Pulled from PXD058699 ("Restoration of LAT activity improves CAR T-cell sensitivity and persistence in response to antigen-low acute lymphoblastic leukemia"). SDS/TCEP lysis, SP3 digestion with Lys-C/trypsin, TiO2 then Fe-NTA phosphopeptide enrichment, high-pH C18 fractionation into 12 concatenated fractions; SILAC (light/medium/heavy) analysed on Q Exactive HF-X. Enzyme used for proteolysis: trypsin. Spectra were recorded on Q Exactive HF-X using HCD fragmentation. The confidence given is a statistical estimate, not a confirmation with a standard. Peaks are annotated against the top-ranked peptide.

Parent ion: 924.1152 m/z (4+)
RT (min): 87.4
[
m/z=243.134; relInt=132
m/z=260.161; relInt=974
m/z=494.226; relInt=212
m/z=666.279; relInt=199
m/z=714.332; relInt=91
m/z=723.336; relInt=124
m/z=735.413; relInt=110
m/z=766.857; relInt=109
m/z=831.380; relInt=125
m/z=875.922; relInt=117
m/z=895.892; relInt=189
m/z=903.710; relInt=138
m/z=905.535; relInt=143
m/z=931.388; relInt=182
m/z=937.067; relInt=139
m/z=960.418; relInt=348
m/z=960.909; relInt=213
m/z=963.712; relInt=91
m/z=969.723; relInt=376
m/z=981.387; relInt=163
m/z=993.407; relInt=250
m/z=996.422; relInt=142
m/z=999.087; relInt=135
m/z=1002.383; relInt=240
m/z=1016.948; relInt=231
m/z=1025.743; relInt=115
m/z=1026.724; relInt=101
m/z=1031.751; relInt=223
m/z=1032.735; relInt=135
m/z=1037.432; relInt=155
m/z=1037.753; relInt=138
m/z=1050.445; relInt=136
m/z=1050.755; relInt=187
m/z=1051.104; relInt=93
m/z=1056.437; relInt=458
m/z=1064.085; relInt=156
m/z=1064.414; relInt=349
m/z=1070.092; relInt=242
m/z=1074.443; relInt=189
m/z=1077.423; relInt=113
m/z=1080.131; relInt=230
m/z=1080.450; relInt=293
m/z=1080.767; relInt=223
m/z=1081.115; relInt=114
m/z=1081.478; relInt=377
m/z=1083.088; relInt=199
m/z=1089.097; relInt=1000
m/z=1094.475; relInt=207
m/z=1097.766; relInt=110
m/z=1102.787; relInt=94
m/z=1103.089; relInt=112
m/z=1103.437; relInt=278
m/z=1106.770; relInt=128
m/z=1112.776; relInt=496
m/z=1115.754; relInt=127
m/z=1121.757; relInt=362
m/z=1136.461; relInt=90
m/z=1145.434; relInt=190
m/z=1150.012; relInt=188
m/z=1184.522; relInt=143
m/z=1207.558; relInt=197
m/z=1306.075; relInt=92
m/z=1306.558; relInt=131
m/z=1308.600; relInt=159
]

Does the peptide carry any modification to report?
Yes, list a heavy SILAC label on R2, phosphorylation on S21 and phosphorylation on T24.

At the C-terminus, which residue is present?
Glutamine, i.e. Q.

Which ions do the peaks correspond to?
y2	260.16
b4	494.23
b6	666.28
b9	981.39
b10	1094.48
b11	1207.56
b12	1308.60
b13(2+)	723.34
b14(2+)	766.86
b15(2+)	831.38
b16(2+)	895.89
b17(2+)	960.42
b18(2+)	1016.95
b19(2+)	1081.48
b20(2+)	1150.01
b23(3+)	903.71
b25(3+)	1002.38
b27(3+)	1064.41
b29(3+)	1121.76
b30(3+)	1145.43
y2-NH3	243.13
b13-H2O(2+)	714.33
b21-H3PO4(2+)	1184.52
b23-H3PO4(2+)	1306.08

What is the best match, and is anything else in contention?
TR(+6)DDGDEEGLLTHSEEELEHS(ph)QDT(ph)DADDGALQ (99%)

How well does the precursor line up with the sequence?
Since the calculated m/z is 924.1137, the error works out to +1.7 ppm.